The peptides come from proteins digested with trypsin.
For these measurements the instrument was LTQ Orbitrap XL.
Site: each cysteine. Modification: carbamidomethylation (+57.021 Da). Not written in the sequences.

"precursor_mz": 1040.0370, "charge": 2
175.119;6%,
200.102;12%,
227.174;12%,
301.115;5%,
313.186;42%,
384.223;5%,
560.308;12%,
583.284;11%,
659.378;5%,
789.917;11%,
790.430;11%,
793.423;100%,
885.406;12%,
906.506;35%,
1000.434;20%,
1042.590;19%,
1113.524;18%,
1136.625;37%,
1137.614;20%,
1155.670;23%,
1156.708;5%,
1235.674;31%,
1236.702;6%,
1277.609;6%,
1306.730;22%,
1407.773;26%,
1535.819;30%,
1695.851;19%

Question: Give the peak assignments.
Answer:
* 200.10 = AQ internal
* 313.19 = b3
* 384.22 = b4
* 583.28 = y4
* 793.42 = y6
* 906.51 = y7
* 1136.63 = y9
* 1235.67 = y10
* 1306.73 = y11
* 1407.77 = y12
* 1535.82 = y14
* 1695.85 = y15

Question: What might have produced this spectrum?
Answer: LAQACGATAVMVLPISYWK (0.99)